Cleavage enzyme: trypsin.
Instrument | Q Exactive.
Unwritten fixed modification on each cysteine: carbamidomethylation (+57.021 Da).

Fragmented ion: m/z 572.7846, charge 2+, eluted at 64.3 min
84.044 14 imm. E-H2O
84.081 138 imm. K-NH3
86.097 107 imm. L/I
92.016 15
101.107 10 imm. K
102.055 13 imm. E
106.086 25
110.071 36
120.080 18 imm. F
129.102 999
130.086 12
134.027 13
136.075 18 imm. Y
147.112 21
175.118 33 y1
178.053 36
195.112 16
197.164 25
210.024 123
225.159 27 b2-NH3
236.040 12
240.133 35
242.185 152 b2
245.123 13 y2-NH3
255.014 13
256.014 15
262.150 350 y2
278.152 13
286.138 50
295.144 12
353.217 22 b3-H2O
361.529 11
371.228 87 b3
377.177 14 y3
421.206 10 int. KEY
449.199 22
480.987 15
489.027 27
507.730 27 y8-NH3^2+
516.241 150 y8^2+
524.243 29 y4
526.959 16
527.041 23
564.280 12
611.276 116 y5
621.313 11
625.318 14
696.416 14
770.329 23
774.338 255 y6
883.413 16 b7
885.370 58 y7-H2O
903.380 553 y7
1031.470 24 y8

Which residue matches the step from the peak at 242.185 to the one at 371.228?
A gap of 129.043 fits glutamate (E), residue mass 129.043.

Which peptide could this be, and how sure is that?
1) LKEYSFDSR (0.99)